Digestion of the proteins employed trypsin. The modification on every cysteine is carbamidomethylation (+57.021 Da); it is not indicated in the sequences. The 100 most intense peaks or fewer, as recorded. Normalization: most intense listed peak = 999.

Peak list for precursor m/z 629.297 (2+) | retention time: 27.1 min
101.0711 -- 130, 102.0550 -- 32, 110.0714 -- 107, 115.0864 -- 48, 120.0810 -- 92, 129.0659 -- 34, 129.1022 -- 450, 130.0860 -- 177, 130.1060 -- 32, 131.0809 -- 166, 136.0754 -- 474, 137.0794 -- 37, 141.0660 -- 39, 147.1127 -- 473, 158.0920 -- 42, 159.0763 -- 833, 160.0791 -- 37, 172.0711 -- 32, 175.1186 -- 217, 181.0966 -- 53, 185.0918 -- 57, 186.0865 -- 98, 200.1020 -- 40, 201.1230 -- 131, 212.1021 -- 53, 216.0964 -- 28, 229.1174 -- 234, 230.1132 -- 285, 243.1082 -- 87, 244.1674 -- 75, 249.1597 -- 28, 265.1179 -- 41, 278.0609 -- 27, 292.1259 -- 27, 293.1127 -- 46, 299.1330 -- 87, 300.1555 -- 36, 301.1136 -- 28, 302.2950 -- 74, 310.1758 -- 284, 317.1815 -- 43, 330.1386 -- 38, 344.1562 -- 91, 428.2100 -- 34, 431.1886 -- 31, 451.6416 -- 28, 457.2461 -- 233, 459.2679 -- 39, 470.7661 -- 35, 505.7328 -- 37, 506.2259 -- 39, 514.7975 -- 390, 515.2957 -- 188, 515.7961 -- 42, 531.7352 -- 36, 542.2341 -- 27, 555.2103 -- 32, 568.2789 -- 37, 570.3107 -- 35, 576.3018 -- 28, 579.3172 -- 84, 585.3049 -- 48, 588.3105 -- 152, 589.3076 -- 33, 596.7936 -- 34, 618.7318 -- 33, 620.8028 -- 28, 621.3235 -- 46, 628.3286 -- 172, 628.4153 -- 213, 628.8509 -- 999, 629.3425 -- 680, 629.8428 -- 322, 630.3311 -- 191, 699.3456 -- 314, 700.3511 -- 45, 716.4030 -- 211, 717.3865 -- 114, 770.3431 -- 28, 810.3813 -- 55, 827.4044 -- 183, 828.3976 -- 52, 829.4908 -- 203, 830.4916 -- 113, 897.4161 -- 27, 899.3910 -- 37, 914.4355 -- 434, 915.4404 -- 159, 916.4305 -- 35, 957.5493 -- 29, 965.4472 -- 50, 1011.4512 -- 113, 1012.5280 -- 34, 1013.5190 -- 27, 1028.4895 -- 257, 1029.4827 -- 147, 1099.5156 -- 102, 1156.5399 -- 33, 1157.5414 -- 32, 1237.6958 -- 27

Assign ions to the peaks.
147.1127,y1
310.1758,y2
457.2461,y3
585.3049,y4
699.3456,y5
827.4044,y6
914.4355,y7
1099.5156,y9
1156.5399,y10
159.0763,b2
230.1132,b3
344.1562,b4
431.1886,b5
129.1022,y1-18
130.0860,y1-17
568.2789,y4-17
810.3813,y6-17
897.4161,y7-17
1011.4512,y8-17
505.7328,y8-18^2+
506.2259,y8-17^2+
141.0660,b2-18
212.1021,b3-18
131.0809,a2
129.0659,internal-GA
158.0920,internal-AN-28
186.0865,internal-AN
216.0964,internal-SQ
243.1082,internal-QN
330.1386,internal-NSQ
101.0711,immonium Q
120.0810,immonium F
136.0754,immonium Y
130.1060,y1-18 isotope
137.0794,immonium Y isotope
160.0791,b2 isotope
700.3511,y5 isotope
915.4404,y7 isotope
1157.5414,y10 isotope

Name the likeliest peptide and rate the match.
  TGANSQNQFYK: confident, 99%

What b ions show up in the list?
b2, b3, b4 and b5.

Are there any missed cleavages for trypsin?
Count: 0.